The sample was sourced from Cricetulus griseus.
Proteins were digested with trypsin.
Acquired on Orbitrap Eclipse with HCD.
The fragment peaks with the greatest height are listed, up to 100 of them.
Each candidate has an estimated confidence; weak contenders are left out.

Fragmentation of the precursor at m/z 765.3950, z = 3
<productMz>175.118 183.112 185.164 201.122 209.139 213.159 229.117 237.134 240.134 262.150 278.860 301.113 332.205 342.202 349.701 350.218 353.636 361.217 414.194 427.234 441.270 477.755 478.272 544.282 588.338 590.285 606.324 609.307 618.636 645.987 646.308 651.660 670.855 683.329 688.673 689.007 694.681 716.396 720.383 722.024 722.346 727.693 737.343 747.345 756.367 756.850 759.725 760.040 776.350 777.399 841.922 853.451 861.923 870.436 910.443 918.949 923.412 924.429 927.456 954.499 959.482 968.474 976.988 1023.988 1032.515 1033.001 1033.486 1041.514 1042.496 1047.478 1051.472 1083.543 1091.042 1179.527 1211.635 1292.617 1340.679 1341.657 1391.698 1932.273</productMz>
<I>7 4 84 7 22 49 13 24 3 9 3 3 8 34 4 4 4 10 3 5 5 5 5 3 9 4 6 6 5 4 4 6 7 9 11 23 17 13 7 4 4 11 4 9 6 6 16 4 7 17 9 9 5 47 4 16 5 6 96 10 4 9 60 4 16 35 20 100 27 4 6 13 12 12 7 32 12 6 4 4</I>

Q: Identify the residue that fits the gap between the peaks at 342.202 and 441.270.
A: Peak-to-peak difference 99.068; matches valine (V), residue mass 99.068.

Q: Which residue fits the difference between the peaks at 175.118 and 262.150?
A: Difference 87.032, in line with serine (S) (residue mass 87.032).

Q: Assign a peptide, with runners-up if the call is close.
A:
  LVEVNGENVEKETHQQVVSR	99%

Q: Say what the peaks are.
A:
175.118,y(1)
262.150,y(2)
361.217,y(3)
588.338,y(5)
716.396,y(6)
853.451,y(7)
427.234,y(7) 2+
477.755,y(8) 2+
670.855,y(11) 2+
720.383,y(12) 2+
777.399,y(13) 2+
841.922,y(14) 2+
870.436,y(15) 2+
927.456,y(16) 2+
976.988,y(17) 2+
651.660,y(17) 3+
1041.514,y(18) 2+
694.681,y(18) 3+
1091.042,y(19) 2+
213.159,b(2)
342.202,b(3)
441.270,b(4)
954.499,b(9)
1083.543,b(10)
1211.635,b(11)
606.324,b(11) 2+
1340.679,b(12)
349.701,y(6)-H2O 2+
861.923,y(15)-NH3 2+
918.949,y(16)-NH3 2+
968.474,y(17)-NH3 2+
1032.515,y(18)-H2O 2+
1033.001,y(18)-NH3 2+
185.164,a(2)
759.725,precursor-NH3 3+
201.122,internal VE-CO
229.117,internal VE
301.113,internal NGE